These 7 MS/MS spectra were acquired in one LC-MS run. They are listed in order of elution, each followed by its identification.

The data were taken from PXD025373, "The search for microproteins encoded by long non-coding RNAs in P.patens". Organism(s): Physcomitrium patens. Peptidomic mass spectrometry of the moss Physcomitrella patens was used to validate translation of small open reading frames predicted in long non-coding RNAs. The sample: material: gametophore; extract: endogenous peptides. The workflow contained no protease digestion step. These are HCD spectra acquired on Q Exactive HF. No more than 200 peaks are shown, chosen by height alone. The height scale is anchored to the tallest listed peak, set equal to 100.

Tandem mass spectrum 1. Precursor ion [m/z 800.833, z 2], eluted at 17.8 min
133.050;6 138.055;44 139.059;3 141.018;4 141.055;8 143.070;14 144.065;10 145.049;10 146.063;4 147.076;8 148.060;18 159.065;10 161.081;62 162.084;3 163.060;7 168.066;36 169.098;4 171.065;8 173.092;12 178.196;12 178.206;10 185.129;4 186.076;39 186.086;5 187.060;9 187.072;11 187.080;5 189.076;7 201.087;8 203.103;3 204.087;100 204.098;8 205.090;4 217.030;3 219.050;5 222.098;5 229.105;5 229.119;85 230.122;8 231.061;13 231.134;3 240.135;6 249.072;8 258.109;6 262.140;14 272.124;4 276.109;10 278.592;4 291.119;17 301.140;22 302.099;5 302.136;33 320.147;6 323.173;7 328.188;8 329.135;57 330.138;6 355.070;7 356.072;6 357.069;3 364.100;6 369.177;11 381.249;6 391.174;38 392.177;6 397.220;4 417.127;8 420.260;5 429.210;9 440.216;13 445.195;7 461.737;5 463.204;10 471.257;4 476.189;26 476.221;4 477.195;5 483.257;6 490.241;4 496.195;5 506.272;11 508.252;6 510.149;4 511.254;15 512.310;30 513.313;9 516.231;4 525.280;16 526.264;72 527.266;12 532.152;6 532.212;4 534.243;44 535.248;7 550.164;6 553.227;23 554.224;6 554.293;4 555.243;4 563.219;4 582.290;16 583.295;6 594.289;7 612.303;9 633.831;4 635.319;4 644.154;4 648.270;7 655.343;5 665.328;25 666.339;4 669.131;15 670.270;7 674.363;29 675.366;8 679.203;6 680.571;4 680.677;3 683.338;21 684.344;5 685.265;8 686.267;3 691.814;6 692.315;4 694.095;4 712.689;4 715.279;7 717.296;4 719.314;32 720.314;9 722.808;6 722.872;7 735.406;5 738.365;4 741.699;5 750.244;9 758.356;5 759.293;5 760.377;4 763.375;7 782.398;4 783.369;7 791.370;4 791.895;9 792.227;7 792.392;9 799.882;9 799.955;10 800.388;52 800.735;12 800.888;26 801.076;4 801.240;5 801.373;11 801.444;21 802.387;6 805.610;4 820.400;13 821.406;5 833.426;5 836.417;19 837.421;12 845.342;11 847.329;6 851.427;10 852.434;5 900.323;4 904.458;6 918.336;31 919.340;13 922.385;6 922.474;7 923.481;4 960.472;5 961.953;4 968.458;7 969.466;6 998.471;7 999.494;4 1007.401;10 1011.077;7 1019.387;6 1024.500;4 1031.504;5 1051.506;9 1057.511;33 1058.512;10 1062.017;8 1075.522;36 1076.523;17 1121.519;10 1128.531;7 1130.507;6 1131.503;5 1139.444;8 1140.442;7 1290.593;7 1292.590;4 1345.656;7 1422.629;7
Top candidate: APAAEAATPAAEGEDDD
How sure: strong
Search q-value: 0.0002
Species: Physcomitrium patens
Fragment annotation: b2 169.10; y2-H2O 231.06; b3 240.14; y2 249.07; y3 364.10; b5 440.22; a6 483.26; b6 511.25; y5-H2O 532.15; y5 550.16; a7 554.29; b7 582.29; b7 13C 583.30; a8 655.34; b8-H2O 665.33; y6 679.20; b8 683.34; b8 13C 684.34; y7 750.24; b10-H2O 833.43; b10 851.43; b10 13C 852.43; y9-H2O 900.32; b11-H2O 904.46; y9 918.34; y9 13C 919.34; b11 922.47; b11 13C 923.48; y10 1019.39; b12 1051.51

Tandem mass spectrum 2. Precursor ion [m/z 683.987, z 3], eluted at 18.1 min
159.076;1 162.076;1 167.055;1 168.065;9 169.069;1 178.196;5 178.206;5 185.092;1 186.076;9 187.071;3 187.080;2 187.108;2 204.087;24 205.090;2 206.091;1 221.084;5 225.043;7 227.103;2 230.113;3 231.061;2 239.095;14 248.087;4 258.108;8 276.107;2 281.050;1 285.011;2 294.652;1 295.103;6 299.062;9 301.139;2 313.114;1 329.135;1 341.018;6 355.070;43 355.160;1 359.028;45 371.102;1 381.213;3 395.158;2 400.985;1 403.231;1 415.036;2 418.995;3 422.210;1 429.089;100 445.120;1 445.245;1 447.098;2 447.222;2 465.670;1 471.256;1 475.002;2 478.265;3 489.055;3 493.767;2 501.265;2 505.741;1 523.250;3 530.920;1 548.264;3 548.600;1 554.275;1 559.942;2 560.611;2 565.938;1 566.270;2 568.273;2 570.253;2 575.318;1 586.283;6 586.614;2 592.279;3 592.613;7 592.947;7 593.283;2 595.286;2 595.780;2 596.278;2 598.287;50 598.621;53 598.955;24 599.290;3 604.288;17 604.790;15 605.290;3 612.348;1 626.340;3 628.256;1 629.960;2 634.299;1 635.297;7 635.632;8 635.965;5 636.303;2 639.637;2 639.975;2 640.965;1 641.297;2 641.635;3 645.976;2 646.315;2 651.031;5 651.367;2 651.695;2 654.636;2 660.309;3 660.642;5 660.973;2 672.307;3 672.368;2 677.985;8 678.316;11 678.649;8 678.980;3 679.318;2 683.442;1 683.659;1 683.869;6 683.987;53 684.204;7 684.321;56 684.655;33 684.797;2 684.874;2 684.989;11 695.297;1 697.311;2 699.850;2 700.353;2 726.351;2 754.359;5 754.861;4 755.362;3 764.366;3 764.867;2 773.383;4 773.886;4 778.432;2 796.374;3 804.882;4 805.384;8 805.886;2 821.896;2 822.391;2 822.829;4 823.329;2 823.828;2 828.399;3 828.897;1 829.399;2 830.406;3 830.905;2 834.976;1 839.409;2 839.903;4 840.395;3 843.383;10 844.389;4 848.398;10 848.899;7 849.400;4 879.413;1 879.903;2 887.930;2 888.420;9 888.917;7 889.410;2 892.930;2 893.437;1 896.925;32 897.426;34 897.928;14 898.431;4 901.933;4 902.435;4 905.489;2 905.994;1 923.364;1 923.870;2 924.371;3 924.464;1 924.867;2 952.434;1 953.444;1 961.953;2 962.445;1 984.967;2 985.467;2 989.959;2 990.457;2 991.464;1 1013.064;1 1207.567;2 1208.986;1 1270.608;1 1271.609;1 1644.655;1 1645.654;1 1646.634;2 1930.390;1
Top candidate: AGEPSTGKDERNLGDKFND
How sure: very strong
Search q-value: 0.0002
Species: Physcomitrium patens
Fragment annotation: a3 230.11; y2-NH3 231.06; y2 248.09; b3 258.11; b4 355.16; y3 395.16; internal PSTGK 471.26; y4 523.25; internal PSTGKD 586.28; y10-H2O 2+ 595.29; y10-NH3 2+ 595.78; y10-NH3 2+ 13C 596.28; y16 3+ 598.29; y16 3+ 13C 598.62; y16 3+ 13C2 598.96; y16 3+ 13C3 599.29; y10 2+ 604.29; y10 2+ 13C 604.79; y10 2+ 13C2 605.29; y17 3+ 641.30; y17 3+ 13C 641.64; y18 3+ 660.31; y18 3+ 13C 660.64; y18 3+ 13C2 660.97; precursor-H2O 3+ 677.99; precursor-H2O 3+ 13C 678.32; precursor-H2O 3+ 13C2 678.65; precursor-H2O 3+ 13C3 678.98; precursor 3+ 683.99; precursor 3+ 13C 684.32; precursor 3+ 13C2 684.66; precursor 3+ 13C3 684.99; y6 695.30; y13 2+ 754.36; y13 2+ 13C 754.86; y13 2+ 13C2 755.36; y14-NH3 2+ 796.37; y14 2+ 804.88; y14 2+ 13C 805.38; y14 2+ 13C2 805.89; b16 2+ 828.40; b16 2+ 13C 828.90; b16 2+ 13C2 829.40; b9 843.38; b9 13C 844.39; y15 2+ 848.40; y15 2+ 13C 848.90; y15 2+ 13C2 849.40; y16-NH3 2+ 888.42; y16-NH3 2+ 13C 888.92; b17-H2O 2+ 892.93; b17-H2O 2+ 13C 893.44; y16 2+ 896.93; y16 2+ 13C 897.43; y16 2+ 13C2 897.93; y16 2+ 13C3 898.43; b17 2+ 901.93; b17 2+ 13C 902.44; y17-H2O 2+ 952.43; y18 2+ 989.96; y18 2+ 13C 990.46; y10 1207.57

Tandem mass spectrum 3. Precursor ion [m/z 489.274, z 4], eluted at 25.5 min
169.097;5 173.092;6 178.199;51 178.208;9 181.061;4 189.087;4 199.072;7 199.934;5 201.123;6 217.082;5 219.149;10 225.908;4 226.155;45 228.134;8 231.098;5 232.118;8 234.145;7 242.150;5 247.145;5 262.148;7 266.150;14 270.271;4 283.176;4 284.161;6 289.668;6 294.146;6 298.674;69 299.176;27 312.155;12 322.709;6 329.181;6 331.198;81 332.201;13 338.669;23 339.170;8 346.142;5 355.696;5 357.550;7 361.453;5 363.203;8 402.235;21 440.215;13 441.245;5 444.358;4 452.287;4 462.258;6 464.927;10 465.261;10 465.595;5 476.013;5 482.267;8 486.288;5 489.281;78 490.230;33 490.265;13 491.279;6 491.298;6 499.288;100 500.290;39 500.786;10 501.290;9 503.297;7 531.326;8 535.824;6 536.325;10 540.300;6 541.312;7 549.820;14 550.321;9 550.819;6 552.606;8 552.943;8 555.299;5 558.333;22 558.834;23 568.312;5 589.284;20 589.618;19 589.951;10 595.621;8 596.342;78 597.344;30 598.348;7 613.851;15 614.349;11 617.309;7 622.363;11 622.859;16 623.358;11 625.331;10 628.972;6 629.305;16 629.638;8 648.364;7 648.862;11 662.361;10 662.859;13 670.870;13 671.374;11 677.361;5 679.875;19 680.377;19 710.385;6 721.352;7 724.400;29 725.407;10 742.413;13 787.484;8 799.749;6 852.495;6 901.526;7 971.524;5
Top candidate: ESIQKGVKFVQNPPAPKS
How sure: very strong
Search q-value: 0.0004
Species: Physcomitrium patens
Fragment annotation: internal PA 169.10; a2 189.09; b2-H2O 199.07; internal SI 201.12; b2 217.08; internal FV-CO 219.15; internal PK 226.16; internal VQ 228.13; y2 234.15; internal IQ 242.15; internal FV 247.15; internal PPA 266.15; y6-H2O 2+ 289.67; y6 2+ 298.67; y6 2+ 13C 299.18; b3-H2O 312.16; internal SIQ 329.18; y3 331.20; y3 13C 332.20; y7 2+ 355.70; internal PPAP 363.20; y4 402.24; b4-H2O 440.22; y5-NH3 482.27; internal PPAPK 491.30; y5 499.29; y5 13C 500.29; y5 13C2 501.29; internal KFVQ 503.30; b10-H2O 2+ 549.82; b10-H2O 2+ 13C 550.32; b10-H2O 2+ 13C2 550.82; b5-H2O 568.31; y6 596.34; y6 13C 597.34; y6 13C2 598.35; b11-H2O 2+ 613.85; b11-H2O 2+ 13C 614.35; b11 2+ 622.86; b11 2+ 13C 623.36; b6-H2O 625.33; b12-H2O 2+ 670.87; b12-H2O 2+ 13C 671.37; b12 2+ 679.88; b12 2+ 13C 680.38; y7 710.39; b7-H2O 724.40; b7-H2O 13C 725.41; b7 742.41; b8-H2O 852.50

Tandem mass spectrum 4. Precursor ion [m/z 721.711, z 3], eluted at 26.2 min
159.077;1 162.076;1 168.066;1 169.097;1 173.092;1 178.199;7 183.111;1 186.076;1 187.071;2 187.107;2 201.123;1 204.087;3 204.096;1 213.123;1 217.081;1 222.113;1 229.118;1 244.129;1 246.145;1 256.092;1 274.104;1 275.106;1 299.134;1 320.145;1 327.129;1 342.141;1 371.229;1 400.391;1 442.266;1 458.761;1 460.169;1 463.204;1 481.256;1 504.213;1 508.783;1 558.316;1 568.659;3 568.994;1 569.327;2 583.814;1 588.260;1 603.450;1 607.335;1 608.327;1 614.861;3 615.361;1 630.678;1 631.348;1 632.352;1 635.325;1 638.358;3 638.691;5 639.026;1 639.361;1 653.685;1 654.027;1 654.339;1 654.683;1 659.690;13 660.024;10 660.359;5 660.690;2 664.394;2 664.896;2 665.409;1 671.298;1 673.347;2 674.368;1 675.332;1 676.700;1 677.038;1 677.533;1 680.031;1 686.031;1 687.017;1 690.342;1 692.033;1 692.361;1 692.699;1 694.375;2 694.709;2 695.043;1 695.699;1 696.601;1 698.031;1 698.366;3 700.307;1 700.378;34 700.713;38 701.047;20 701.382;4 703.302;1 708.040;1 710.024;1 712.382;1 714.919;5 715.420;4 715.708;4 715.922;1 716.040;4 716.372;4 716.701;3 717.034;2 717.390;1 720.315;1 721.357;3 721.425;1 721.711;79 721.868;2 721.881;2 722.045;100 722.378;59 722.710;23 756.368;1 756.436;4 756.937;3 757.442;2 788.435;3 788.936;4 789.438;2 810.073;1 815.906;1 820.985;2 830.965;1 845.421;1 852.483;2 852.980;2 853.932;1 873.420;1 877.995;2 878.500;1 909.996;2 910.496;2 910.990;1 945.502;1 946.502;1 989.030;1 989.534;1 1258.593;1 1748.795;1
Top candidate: ADSADKM[Oxidation]TVLVTGAGGRTGRLA
How sure: strong
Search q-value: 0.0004
Species: Physcomitrium patens
Fragment annotation: a2 159.08; b2 187.07; b3-H2O 256.09; b3 274.10; b3 13C 275.11; b4-H2O 327.13; b5 460.17; y11 2+ 508.78; y12 2+ 558.32; b6 588.26; y13 2+ 614.86; y13 2+ 13C 615.36; y19 3+ 630.68; y20 3+ 659.69; y20 3+ 13C 660.02; y20 3+ 13C2 660.36; y20 3+ 13C3 660.69; y14 2+ 664.39; y14 2+ 13C 664.90; b7-CH4SO 671.30; y21 3+ 698.03; y21 3+ 13C 698.37; precursor-CH4SO 3+ 700.38; precursor-CH4SO 3+ 13C 700.71; precursor-CH4SO 3+ 13C2 701.05; precursor-CH4SO 3+ 13C3 701.38; y15 2+ 714.92; y15 2+ 13C 715.42; precursor-H2O 3+ 715.71; y15 2+ 13C2 715.92; precursor-H2O 3+ 13C 716.04; precursor-H2O 3+ 13C2 716.37; precursor-H2O 3+ 13C3 716.70; precursor 3+ 721.71; precursor 3+ 13C 722.05; precursor 3+ 13C2 722.38; precursor 3+ 13C3 722.71; y16-CH4SO 2+ 756.44; y16-CH4SO 2+ 13C 756.94; y16-CH4SO 2+ 13C2 757.44; y16 2+ 788.44; y16 2+ 13C 788.94; y16 2+ 13C2 789.44; y17 2+ 852.48; y17 2+ 13C 852.98; y18-CH4SO 2+ 878.00; y18-CH4SO 2+ 13C 878.50; y18 2+ 910.00; y18 2+ 13C 910.50; y18 2+ 13C2 910.99; y20 2+ 989.03; y20 2+ 13C 989.53

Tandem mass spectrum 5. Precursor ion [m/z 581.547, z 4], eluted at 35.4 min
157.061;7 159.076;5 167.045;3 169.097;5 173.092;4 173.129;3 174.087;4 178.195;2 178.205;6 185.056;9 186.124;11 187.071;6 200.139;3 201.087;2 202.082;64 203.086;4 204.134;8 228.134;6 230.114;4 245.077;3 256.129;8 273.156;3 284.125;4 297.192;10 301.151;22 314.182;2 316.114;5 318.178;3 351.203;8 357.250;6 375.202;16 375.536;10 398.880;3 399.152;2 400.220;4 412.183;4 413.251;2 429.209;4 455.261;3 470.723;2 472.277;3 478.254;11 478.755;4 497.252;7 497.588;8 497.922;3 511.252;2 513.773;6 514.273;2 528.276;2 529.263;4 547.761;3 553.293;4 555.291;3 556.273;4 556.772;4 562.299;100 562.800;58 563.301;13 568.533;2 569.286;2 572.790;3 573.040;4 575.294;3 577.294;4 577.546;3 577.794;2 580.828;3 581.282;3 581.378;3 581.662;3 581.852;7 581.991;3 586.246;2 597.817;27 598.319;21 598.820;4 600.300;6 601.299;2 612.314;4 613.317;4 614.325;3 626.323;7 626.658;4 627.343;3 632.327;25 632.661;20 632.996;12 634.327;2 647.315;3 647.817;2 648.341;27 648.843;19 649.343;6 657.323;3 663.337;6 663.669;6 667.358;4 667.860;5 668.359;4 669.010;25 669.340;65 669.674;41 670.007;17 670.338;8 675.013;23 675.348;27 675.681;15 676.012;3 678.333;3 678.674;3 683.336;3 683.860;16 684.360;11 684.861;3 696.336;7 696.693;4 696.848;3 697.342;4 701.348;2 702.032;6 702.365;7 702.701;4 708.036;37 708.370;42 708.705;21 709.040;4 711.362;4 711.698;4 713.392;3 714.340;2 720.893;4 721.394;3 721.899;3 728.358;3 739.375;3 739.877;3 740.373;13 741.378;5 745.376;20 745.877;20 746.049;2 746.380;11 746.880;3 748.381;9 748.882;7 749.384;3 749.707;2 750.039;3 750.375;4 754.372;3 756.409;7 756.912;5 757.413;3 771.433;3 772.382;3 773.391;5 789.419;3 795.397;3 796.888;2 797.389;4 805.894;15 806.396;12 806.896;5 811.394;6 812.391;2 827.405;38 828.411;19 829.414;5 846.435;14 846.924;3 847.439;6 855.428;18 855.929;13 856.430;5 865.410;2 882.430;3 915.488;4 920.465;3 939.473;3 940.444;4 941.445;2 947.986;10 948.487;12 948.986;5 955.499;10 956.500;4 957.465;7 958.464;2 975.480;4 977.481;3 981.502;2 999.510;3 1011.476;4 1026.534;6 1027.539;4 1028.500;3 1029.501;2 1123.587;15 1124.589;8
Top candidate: SNVQGKVDEATAPAKSAGGGFFGK
How sure: very strong
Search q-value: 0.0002
Species: Physcomitrium patens
Fragment annotation: internal SA 159.08; internal AP 169.10; internal AT 173.09; a2 174.09; b2-NH3 185.06; y2-H2O 186.12; internal AK 200.14; internal EA 201.09; b2 202.08; b2 13C 203.09; y2 204.13; internal VQ 228.13; internal DE 245.08; a3 273.16; b3-NH3 284.13; internal PAK 297.19; b3 301.15; internal QGK 314.18; internal DEA 316.11; y3 351.20; y12 3+ 375.20; y12 3+ 13C 375.54; y13 3+ 398.88; internal GKVD 400.22; b4-NH3 412.18; internal VQGK 413.25; b4 429.21; internal PAKSA 455.26; b9-NH3 2+ 470.72; y10 2+ 478.25; y10 2+ 13C 478.76; y11 2+ 513.77; y11 2+ 13C 514.27; y12-H2O 2+ 553.29; y5 555.29; b11-H2O 2+ 556.27; b11-H2O 2+ 13C 556.77; y12 2+ 562.30; y12 2+ 13C 562.80; y12 2+ 13C2 563.30; precursor-NH3 4+ 577.29; precursor-NH3 4+ 13C 577.55; precursor-NH3 4+ 13C2 577.79; y13 2+ 597.82; y13 2+ 13C 598.32; y13 2+ 13C2 598.82; y6 612.31; y20 3+ 632.33; y20 3+ 13C 632.66; y20 3+ 13C2 633.00; y14 2+ 648.34; y14 2+ 13C 648.84; y14 2+ 13C2 649.34; y7 669.34; y7 13C 670.34; y21 3+ 675.01; y21 3+ 13C 675.35; y21 3+ 13C2 675.68; y21 3+ 13C3 676.01; y15 2+ 683.86; y15 2+ 13C 684.36; y15 2+ 13C2 684.86; y22 3+ 708.04; y22 3+ 13C 708.37; y22 3+ 13C2 708.71; y22 3+ 13C3 709.04; b7 713.39; y16-H2O 2+ 739.38; y16-H2O 2+ 13C 739.88; y8 740.37; y8 13C 741.38; y23 3+ 746.05; y16 2+ 748.38; y16 2+ 13C 748.88; y16 2+ 13C2 749.38; y17-H2O 2+ 796.89; y17-H2O 2+ 13C 797.39; y17 2+ 805.89; y17 2+ 13C 806.40; y17 2+ 13C2 806.90; b8-NH3 811.39; b8-NH3 13C 812.39; y9 827.41; y9 13C 828.41; y9 13C2 829.41; y18 2+ 855.43; y18 2+ 13C 855.93; y18 2+ 13C2 856.43; y20-NH3 2+ 939.47; b9-NH3 940.44; b9-NH3 13C 941.45; y20 2+ 947.99; y20 2+ 13C 948.49; y20 2+ 13C2 948.99; y10 955.50; y10 13C 956.50; b9 957.47; b9 13C 958.46; b10-NH3 1011.48; y11 1026.53; y11 13C 1027.54; b10 1028.50; b10 13C 1029.50; y12 1123.59; y12 13C 1124.59

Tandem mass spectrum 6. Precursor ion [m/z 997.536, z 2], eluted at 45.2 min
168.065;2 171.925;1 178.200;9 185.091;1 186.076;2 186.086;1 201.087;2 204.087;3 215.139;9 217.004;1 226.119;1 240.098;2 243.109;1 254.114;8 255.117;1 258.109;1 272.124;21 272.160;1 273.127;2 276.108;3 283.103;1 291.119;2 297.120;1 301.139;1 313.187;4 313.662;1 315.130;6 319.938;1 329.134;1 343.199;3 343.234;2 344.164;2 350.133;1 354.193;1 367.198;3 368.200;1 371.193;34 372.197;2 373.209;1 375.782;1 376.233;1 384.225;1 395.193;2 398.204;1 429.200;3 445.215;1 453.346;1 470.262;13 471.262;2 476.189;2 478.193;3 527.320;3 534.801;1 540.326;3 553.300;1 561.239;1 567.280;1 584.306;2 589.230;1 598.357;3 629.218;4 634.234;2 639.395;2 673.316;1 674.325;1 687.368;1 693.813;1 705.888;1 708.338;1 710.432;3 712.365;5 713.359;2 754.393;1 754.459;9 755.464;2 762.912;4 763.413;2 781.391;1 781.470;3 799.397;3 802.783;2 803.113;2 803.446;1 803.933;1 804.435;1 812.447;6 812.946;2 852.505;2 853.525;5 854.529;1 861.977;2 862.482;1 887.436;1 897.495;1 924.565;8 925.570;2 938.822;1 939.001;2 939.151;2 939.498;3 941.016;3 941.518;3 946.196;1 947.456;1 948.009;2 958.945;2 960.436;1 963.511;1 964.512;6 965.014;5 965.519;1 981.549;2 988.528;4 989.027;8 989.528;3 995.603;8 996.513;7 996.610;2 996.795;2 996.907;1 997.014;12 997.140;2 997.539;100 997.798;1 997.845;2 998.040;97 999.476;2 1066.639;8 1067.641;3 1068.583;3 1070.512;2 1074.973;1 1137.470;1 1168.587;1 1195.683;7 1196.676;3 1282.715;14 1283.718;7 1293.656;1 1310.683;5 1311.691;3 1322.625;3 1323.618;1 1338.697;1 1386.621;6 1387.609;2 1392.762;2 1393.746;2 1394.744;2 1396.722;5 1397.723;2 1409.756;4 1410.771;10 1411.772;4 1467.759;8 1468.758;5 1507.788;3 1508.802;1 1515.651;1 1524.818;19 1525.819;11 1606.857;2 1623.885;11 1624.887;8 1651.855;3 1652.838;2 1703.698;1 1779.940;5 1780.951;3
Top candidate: [Acetyl]-ASAVVNQSEAAAVRAPSKPV
How sure: very strong
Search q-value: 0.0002
Fragment annotation: internal PS 185.09; b2 201.09; y2 215.14; internal NQ 243.11; b3-H2O 254.11; b3-H2O 13C 255.12; b3 272.12; b3 13C 273.13; internal VVN 313.19; a4 343.20; y3 343.23; b4 371.19; b4 13C 372.20; internal AVVN 384.23; b5 470.26; b5 13C 471.26; y5 527.32; b6-NH3 567.28; b6 584.31; y6 598.36; y14 2+ 705.89; b7 712.37; y15-NH3 2+ 754.39; y7 754.46; y7 13C 755.46; y15 2+ 762.91; y15 2+ 13C 763.41; b8-H2O 781.39; b8 799.40; y16-H2O 2+ 803.45; y16-NH3 2+ 803.93; y16-NH3 2+ 13C 804.44; y16 2+ 812.45; y16 2+ 13C 812.95; y8 853.53; y8 13C 854.53; y17 2+ 861.98; y17 2+ 13C 862.48; y18 2+ 897.50; y9 924.57; y9 13C 925.57; b19 2+ 939.00; b19 2+ 13C 939.50; y19 2+ 941.02; y19 2+ 13C 941.52; precursor-H2O 2+ 988.53; precursor-NH3 2+ 989.03; precursor-NH3 2+ 13C 989.53; y10 995.60; y10 13C 996.61; precursor 2+ 997.54; precursor 2+ 13C 998.04; b10 999.48; y11 1066.64; y11 13C 1067.64; b11 1070.51; y12 1195.68; y12 13C 1196.68; y13 1282.72; y13 13C 1283.72; y14-H2O 1392.76; y14-NH3 1393.75; y14-NH3 13C 1394.74; b14 1396.72; b14 13C 1397.72; y14 1410.77; y14 13C 1411.77; b15 1467.76; b15 13C 1468.76; y15-NH3 1507.79; y15-NH3 13C 1508.80; y15 1524.82; y15 13C 1525.82; y16-NH3 1606.86; y16 1623.89; y16 13C 1624.89; b17 1651.86; b18 1779.94; b18 13C 1780.95

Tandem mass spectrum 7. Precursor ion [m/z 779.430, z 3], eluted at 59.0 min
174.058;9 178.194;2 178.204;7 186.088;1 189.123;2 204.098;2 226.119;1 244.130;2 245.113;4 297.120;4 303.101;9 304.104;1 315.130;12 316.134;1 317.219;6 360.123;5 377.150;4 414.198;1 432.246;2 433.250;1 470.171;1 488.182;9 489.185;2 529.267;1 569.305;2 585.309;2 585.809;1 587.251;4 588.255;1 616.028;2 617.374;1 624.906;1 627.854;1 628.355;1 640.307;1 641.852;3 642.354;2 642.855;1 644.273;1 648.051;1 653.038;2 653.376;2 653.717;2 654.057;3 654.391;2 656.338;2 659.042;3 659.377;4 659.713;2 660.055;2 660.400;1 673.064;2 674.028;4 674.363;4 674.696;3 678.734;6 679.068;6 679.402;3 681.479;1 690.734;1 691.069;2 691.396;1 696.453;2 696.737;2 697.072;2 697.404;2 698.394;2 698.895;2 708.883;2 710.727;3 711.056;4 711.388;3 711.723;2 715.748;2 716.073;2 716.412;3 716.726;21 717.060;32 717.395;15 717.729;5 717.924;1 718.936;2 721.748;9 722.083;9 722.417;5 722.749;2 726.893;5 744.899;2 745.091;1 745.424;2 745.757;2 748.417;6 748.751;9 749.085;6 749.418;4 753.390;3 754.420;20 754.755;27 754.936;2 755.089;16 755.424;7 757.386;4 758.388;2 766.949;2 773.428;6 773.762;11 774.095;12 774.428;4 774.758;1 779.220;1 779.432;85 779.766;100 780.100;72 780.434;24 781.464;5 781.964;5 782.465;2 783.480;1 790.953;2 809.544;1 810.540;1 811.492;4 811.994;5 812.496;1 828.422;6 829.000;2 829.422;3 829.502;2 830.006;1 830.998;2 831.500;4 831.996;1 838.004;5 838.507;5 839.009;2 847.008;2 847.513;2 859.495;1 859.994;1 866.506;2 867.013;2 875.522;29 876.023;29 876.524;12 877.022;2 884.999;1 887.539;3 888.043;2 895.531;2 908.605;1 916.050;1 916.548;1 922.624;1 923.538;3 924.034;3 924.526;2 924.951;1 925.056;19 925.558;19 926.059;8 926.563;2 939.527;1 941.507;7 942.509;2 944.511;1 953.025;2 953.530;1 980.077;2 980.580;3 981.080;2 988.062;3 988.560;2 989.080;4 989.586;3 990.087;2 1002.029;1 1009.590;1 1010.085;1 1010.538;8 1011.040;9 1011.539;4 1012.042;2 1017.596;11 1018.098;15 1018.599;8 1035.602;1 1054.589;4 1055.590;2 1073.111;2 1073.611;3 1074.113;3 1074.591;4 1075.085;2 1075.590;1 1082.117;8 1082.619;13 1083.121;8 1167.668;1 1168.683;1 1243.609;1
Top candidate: [Acetyl]-MEGQVGAGKRILILATSHDKLG
How sure: very strong
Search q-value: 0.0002
Species: Physcomitrium patens
Fragment annotation: b1 174.06; internal GQ 186.09; y2 189.12; internal DK 244.13; internal EGQ-H2O 297.12; b2 303.10; b2 13C 304.10; internal EGQ 315.13; internal EGQ 13C 316.13; y3 317.22; b3 360.12; internal EGQV 414.20; y4 432.25; y4 13C 433.25; b4-H2O 470.17; b4 488.18; b4 13C 489.19; y5 569.31; b11 2+ 585.31; b11 2+ 13C 585.81; b5 587.25; b5 13C 588.26; b12 2+ 641.85; b12 2+ 13C 642.35; b12 2+ 13C2 642.86; b6 644.27; y6 656.34; y20 3+ 678.73; y20 3+ 13C 679.07; y20 3+ 13C2 679.40; b13 2+ 698.39; b13 2+ 13C 698.90; y13 2+ 718.94; y21 3+ 721.75; y21 3+ 13C 722.08; y21 3+ 13C2 722.42; y21 3+ 13C3 722.75; b14 2+ 754.94; y7 757.39; y7 13C 758.39; precursor-H2O 3+ 773.43; precursor-NH3 3+ 773.76; precursor-NH3 3+ 13C 774.10; precursor-NH3 3+ 13C2 774.43; precursor-NH3 3+ 13C3 774.76; precursor 3+ 779.43; precursor 3+ 13C 779.77; precursor 3+ 13C2 780.10; precursor 3+ 13C3 780.43; y15 2+ 811.49; y15 2+ 13C 811.99; y15 2+ 13C2 812.50; y8 828.42; y8 13C 829.42; y16-H2O 2+ 838.00; y16-H2O 2+ 13C 838.51; y16-H2O 2+ 13C2 839.01; y16 2+ 847.01; y16 2+ 13C 847.51; y17 2+ 875.52; y17 2+ 13C 876.02; y17 2+ 13C2 876.52; y17 2+ 13C3 877.02; y18-H2O 2+ 916.05; y18-H2O 2+ 13C 916.55; y18 2+ 925.06; y18 2+ 13C 925.56; y18 2+ 13C2 926.06; y18 2+ 13C3 926.56; y9 941.51; y9 13C 942.51; b18-NH3 2+ 944.51; b18 2+ 953.03; b18 2+ 13C 953.53; y19-H2O 2+ 980.08; y19-NH3 2+ 980.58; y19-NH3 2+ 13C 981.08; y19 2+ 989.08; y19 2+ 13C 989.59; y19 2+ 13C2 990.09; b19-NH3 2+ 1002.03; b19 2+ 1010.54; b19 2+ 13C 1011.04; b19 2+ 13C2 1011.54; b19 2+ 13C3 1012.04; y20 2+ 1017.60; y20 2+ 13C 1018.10; y20 2+ 13C2 1018.60; y10 1054.59; y10 13C 1055.59; y21-H2O 2+ 1073.11; y21-H2O 2+ 13C 1073.61; y21-H2O 2+ 13C2 1074.11; b20 2+ 1074.59; b20 2+ 13C 1075.09; b20 2+ 13C2 1075.59; y21 2+ 1082.12; y21 2+ 13C 1082.62; y21 2+ 13C2 1083.12; y11 1167.67